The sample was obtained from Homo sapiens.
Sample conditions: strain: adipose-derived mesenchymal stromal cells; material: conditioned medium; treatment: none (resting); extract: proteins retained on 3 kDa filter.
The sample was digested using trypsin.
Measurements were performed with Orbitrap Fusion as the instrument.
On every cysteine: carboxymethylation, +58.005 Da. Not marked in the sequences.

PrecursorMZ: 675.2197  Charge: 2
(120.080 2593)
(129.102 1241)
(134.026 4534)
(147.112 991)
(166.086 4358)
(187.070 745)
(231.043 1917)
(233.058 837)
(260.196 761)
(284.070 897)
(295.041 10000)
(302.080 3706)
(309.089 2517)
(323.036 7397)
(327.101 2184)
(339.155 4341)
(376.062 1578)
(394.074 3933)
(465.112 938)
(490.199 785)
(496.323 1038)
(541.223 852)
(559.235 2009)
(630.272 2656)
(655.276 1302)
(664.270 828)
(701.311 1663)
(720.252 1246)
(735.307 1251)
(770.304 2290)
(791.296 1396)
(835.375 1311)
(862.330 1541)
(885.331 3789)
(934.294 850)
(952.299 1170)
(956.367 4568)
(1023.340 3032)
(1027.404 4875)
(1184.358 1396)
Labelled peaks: 166.086 = y1 +F | 327.101 = y2 +C | 655.276 = y5 +KEA | 770.304 = y6 +D | 885.331 = y7 +D | 956.367 = y8 +A | 1027.404 = y9 +A | 323.036 = b2 +CC | 394.074 = b3 +A | 465.112 = b4 +A | 952.299 = b8 | 1023.340 = b9 +A | 1184.358 = b10 +C | 309.089 = y2-18 | 376.062 = b3-18 | 934.294 = b8-18 | 134.026 = a1 | 295.041 = a2 | 187.070 = internal-AD | 233.058 = internal-CA | 490.199 = internal-KEAC | 120.080 = Imm-F
Interpretation: CCAADDKEACF
Confidence: 99%
PTMs: only the fixed ones; Chemical formula: C52H76N12O24S3; Monoisotopic mass: 1348.4258 Da; Precursor mass error: -0.7 ppm; Cleavages seen: 8 of 10; Protein match: Albumin (ALB, P02769); Protein's organism: Bos taurus; Residues the ladder does not order: K7-E8